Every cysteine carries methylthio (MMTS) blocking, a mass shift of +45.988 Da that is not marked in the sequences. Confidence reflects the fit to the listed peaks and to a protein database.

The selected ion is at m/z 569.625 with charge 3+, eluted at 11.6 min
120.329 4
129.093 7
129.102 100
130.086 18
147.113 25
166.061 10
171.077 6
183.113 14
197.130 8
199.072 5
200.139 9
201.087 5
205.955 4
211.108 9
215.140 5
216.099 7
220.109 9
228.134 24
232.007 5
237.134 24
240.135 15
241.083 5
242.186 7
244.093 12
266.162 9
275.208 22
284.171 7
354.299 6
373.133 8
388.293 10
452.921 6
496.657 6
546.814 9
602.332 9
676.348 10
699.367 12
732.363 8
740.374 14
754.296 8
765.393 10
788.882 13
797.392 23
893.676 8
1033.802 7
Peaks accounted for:
- 147.113: y1
- 275.208: y2
- 388.293: y3
- 546.814: y9²⁺
- 740.374: y12²⁺
- 797.392: y13²⁺
- 228.134: b2
- 129.102: y1-H2O
- 130.086: y1-NH3
- 602.332: y10-H2O²⁺
- 765.393: y13-CH4SO²⁺
- 788.882: y13-NH3²⁺
- 211.108: b2-NH3
- 200.139: a2
- 373.133: internal NEE
Leading candidate: INEEEKQTM[Oxidation]AEIKK
Probability correct: 0.90
Next best: nothing close
Modifications: oxidation on M9; Elemental formula: C71H123N19O27S; Theoretical neutral mass: 1705.8557 Da; Share of listed intensity explained: 56%; Species: Diaphorina citri; Precursor neutral mass: 1705.853 Da; Order not shown by the fragments: K6-E11

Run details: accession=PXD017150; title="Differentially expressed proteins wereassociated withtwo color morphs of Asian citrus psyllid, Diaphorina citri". In terms of species, the sample is from Diaphorina citri. Whole psyllids cryoground, TCA/acetone precipitation, urea/TEAB resuspension, DTT reduction, MMTS alkylation, trypsin digestion, MCX SPE cleanup; LC-MS/MS on a Q Exactive. Digestion: trypsin. MS/MS acquired on Q Exactive.